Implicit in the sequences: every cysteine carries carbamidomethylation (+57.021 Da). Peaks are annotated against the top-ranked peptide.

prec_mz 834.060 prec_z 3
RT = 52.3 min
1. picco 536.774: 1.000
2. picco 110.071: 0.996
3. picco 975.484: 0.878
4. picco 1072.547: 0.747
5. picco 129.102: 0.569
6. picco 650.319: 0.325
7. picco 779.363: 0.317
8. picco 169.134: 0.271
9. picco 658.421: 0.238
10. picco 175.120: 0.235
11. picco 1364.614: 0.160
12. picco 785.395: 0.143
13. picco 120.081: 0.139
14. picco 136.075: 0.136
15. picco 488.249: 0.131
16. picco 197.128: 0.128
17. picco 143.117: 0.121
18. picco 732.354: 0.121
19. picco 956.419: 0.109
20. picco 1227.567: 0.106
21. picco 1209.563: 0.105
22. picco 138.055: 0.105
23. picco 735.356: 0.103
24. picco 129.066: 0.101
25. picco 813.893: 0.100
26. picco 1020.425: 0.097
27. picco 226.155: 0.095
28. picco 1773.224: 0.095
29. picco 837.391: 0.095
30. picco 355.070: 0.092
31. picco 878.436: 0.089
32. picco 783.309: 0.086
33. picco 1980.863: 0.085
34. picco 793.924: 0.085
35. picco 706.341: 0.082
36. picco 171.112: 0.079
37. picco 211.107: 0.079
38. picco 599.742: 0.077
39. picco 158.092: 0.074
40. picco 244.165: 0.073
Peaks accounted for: 110.071: imm. H | 136.075: imm. Y | 158.092: y1-NH3 | 169.134: int. PV-CO | 175.120: y1 | 197.128: int. PV | 488.249: y9++ | 536.774: y10++ | 650.319: y6 | 732.354: y14-NH3++ | 779.363: y7 | 878.436: y8 | 956.419: b8-CH4SO | 975.484: y9 | 1020.425: b8 | 1072.547: y10
Proposed peptide: LMENM(ox)RNDIASHPPVEGSYAPR
How sure: low, 45%
Other candidates: LM(ox)ENMRNDIASHPPVEGSYAPR, low, 45%
Localization is not certain.
Protein's organism: Homo sapiens | Measured neutral mass: 2499.158 Da

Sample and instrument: Material from Homo sapiens was analysed. Protease for the digest: trypsin. MS/MS fragmentation: HCD.